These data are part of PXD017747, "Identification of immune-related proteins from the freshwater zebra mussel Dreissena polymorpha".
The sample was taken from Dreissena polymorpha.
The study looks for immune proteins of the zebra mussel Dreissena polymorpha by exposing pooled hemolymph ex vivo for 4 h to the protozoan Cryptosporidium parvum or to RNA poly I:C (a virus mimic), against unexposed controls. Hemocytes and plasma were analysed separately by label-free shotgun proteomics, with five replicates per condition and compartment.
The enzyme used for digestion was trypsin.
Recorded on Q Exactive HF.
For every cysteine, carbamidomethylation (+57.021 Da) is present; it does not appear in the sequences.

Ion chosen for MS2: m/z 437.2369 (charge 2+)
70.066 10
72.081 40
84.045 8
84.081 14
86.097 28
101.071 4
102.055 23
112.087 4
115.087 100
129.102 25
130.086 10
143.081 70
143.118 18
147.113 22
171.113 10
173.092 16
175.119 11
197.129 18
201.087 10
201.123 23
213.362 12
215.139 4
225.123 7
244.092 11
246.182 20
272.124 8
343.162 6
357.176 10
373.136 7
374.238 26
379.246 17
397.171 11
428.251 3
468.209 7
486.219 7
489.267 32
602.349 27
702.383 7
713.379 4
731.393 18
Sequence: AAEIDGAVK
Match confidence: almost certain
PTMs: none | Formula: C37H64N10O14 | Calculated mass: 872.4603 Da | Precursor mass error: -1.3 ppm | Explained intensity: 79% | Bonds covered: 6 of 8 | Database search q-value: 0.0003 | Stretches of unproven order: G6-A7
Labelled peaks:
72.081	V immonium
84.045	E-H2O immonium
84.081	K-NH3 immonium
86.097	L/I immonium
102.055	E immonium
115.087	a2
129.102	y1-H2O
130.086	y1-NH3
143.081	b2
143.118	AV-CO internal
147.113	y1
171.113	AV internal
173.092	AE-CO internal
201.087	AE internal
244.092	DGA internal
246.182	y2
272.124	b3
343.162	DGAV internal
357.176	IDGA internal
374.238	y4
489.267	y5
602.349	y6
713.379	y7-H2O
731.393	y7